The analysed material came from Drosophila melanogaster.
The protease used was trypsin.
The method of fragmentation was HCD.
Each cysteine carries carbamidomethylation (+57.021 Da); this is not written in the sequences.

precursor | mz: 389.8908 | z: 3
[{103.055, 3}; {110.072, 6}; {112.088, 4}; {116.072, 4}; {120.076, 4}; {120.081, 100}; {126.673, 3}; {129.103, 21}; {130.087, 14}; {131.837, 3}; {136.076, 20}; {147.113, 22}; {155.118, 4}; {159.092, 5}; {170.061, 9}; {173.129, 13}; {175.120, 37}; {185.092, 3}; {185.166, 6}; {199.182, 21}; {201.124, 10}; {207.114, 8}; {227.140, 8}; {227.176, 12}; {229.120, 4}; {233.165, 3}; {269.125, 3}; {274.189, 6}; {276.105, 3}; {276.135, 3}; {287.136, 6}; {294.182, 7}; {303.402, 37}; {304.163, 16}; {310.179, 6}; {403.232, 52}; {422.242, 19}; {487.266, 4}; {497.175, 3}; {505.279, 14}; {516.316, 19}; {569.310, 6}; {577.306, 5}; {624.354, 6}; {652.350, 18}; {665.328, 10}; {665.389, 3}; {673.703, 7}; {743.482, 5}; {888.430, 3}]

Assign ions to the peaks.
175.120 -> y1+ +R; 304.163 -> y2+ +E; 403.232 -> y3+ +V; 516.316 -> y4+ +I; 505.279 -> b5+; 652.350 -> b6+ +F; 287.136 -> y2-NH3+; 487.266 -> b5-H2O+; 624.354 -> a6+; 201.124 -> internal VE-CO; 229.120 -> internal VE; 112.088 -> Imm-R-NH3; 120.081 -> Imm-F

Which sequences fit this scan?
KAFTGFIVER [near certain, 99%]